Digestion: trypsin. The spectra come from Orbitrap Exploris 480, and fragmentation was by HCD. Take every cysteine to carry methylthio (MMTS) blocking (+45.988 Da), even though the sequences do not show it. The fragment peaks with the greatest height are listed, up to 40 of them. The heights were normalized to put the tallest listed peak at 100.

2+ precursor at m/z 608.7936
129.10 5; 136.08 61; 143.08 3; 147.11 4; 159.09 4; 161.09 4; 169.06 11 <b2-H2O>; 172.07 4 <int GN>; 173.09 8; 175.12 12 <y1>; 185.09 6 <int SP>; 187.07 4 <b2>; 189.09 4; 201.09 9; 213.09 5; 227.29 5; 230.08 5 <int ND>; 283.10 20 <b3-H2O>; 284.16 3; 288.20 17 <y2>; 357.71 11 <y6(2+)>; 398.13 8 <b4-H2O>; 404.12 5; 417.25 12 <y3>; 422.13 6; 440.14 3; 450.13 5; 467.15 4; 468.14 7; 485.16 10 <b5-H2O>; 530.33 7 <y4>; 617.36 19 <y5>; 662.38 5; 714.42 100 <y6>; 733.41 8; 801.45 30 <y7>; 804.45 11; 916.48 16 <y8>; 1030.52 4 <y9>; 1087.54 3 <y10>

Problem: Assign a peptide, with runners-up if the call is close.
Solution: EGNDSPSLELR (99%)

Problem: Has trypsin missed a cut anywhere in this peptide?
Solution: No missed cleavages.

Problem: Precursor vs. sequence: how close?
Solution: Expected m/z 608.7938; deviation -0.4 ppm.

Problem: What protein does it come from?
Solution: Methylcrotonoyl-CoA carboxylase subunit alpha, mitochondrial (MCCA, Q42523), residues 582 to 592; number of other genes with the same peptide: 2.

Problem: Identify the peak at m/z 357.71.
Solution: At m/z 357.71: y6(2+), corresponding to the last 6 residues (PSLELR), charge 2+.